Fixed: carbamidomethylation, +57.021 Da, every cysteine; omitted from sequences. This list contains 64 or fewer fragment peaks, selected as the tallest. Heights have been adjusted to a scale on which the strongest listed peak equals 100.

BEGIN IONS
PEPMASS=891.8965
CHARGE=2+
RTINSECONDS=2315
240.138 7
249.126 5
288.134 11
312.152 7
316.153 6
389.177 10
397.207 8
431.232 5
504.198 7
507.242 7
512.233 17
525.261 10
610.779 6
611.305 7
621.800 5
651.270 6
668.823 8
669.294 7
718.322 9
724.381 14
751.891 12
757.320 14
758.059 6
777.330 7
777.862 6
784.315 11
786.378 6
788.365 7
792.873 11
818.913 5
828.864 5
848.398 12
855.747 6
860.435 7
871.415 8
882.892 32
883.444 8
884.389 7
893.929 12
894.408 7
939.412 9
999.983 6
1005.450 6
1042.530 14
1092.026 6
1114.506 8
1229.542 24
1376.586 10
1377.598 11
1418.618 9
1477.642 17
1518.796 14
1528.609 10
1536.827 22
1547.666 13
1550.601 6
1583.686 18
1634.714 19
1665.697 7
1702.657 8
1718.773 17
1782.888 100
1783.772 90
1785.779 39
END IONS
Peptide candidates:
1. FSATFDDQM(+15.99)LVDYSK, 0.99
Formula: C79H115N17O28S
Calculated mass: 1781.7818 Da
Intensity explained: 24%
Neutral mass: 1781.778 Da
Order not shown by the fragments: F1-A3, Y13-K15
Peak assignments:
ion	m/z
y3	397.207
y4	512.233
y5	611.305
y6	724.381
y7	871.415
y9	1114.506
y10	1229.542
y11	1376.586
y12	1477.642
b6	669.294
b7	784.315
b3-H2O	288.134
b4-H2O	389.177
b6-H2O	651.270
precursor-H2O^2+	882.892
y11 13C	1377.598

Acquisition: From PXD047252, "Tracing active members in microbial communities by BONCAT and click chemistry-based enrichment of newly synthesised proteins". Species listed for the study: Saccharomyces cerevisiae and Escherichia coli str. K-12 substr. W3110. Recorded for this sample: extract: newly synthesised protein eluate (amino acid-blocked streptavidin beads). Digestion enzyme: trypsin. Mass spectrometer: Bruker Daltonics timsTOF series.